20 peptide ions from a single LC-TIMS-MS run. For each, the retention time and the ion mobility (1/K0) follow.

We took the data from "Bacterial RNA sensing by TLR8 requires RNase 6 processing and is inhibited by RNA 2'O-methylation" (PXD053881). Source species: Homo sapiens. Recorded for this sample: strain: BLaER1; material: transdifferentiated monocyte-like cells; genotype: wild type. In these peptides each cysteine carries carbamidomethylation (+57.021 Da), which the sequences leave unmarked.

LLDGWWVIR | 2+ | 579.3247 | 84.9 min | 0.898
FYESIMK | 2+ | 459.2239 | 35.0 min | 0.800
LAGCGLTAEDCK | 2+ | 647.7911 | 18.4 min | 0.928
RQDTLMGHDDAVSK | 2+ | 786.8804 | 10.1 min | 1.036
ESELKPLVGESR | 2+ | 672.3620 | 22.8 min | 0.951
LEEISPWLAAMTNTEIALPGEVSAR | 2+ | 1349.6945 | 91.5 min | 1.392
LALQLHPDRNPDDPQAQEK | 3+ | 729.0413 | 30.6 min | 0.897
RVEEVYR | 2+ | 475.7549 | 7.1 min | 0.820
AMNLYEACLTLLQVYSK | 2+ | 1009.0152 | 88.6 min | 1.212
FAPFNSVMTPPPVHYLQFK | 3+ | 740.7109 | 82.6 min | 0.899
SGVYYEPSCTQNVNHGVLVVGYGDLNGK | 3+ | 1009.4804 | 66.0 min | 1.012
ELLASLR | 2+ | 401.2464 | 38.6 min | 0.788
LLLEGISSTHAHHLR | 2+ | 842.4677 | 27.7 min | 1.172
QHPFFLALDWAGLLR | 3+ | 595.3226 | 91.1 min | 0.812
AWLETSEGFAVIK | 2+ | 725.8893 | 73.7 min | 1.004
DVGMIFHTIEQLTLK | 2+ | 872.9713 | 92.1 min | 1.138
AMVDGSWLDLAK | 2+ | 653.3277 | 93.4 min | 0.941
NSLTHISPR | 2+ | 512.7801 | 10.5 min | 0.862
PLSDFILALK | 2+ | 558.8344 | 84.5 min | 0.879
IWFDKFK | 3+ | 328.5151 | 50.6 min | 0.698